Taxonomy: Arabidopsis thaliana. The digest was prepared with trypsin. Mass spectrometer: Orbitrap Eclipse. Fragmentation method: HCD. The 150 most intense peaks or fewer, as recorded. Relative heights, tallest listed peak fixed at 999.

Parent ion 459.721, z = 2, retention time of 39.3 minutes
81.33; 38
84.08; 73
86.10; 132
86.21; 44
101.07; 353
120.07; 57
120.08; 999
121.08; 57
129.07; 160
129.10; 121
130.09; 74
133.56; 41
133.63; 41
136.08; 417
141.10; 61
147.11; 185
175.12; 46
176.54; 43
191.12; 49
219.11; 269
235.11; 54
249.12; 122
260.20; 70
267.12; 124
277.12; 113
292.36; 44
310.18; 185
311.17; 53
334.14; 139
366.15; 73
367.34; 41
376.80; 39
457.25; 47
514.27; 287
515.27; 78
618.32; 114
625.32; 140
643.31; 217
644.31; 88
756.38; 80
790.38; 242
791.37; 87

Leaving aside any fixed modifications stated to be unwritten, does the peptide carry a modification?
The answer is no.

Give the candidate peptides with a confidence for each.
GAFEGFYK, very strong

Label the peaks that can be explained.
| m/z | ion |
|---|---|
| 147.11 | y1 |
| 310.18 | y2 |
| 514.27 | y4 |
| 643.31 | y5 |
| 790.38 | y6 |
| 129.07 | b2 |
| 129.10 | y1-H2O |
| 130.09 | y1-NH3 |
| 249.12 | y4-NH3²⁺ |
| 101.07 | a2 |
| 191.12 | int. AF-CO |
| 219.11 | int. AF |
| 277.12 | int. FE |
| 334.14 | int. FEG |
| 84.08 | K-NH3 immonium |
| 120.08 | F immonium |
| 136.08 | Y immonium |
| 121.08 | F immonium 13C |
| 515.27 | y4 13C |
| 644.31 | y5 13C |
| 791.37 | y6 13C |

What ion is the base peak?
The peak at m/z 120.08 belongs to F immonium, i.e. the immonium ion of phenylalanine.